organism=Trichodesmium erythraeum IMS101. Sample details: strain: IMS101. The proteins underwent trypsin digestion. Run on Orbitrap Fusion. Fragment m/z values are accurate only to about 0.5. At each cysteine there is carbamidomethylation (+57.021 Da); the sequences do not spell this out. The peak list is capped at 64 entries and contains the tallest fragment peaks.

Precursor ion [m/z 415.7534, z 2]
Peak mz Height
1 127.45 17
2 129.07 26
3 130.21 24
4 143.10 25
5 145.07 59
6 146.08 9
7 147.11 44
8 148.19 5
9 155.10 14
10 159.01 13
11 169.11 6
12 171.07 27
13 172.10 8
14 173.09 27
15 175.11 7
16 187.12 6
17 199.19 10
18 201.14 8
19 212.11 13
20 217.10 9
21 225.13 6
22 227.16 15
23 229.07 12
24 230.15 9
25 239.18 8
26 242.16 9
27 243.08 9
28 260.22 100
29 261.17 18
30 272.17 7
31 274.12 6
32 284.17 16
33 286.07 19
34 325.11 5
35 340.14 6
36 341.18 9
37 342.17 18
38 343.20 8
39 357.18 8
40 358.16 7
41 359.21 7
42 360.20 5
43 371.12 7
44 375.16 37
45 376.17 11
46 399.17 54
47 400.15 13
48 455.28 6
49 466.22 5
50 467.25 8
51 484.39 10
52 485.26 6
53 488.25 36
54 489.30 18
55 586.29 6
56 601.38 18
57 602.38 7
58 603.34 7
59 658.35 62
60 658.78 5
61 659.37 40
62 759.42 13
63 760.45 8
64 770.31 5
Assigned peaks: 147.11 = y1+, 260.22 = y2+, 375.16 = y3+, 488.25 = y4+, 601.38 = y5+, 658.35 = y6+, 759.42 = y7+, 173.09 = b2+, 343.20 = b4+, 129.07 = y1-H2O+, 242.16 = y2-H2O+, 357.18 = y3-H2O+, 155.10 = b2-H2O+, 212.11 = b3-H2O+, 325.11 = b4-H2O+, 145.07 = a2+, 376.17 = y3+ iso1, 602.38 = y5+ iso1, 760.45 = y7+ iso1
Peptide call: ATGLLDLK
ID confidence: 99%
Competing matches: none close
Mods: none | Calculated mass: 829.4909 Da | Error: +1.6 ppm | Cleavages seen: 7 of 7 | From protein: GIY-YIG domain-containing protein (Tery_3565, Q10YM5) | Protein's organism: Trichodesmium erythraeum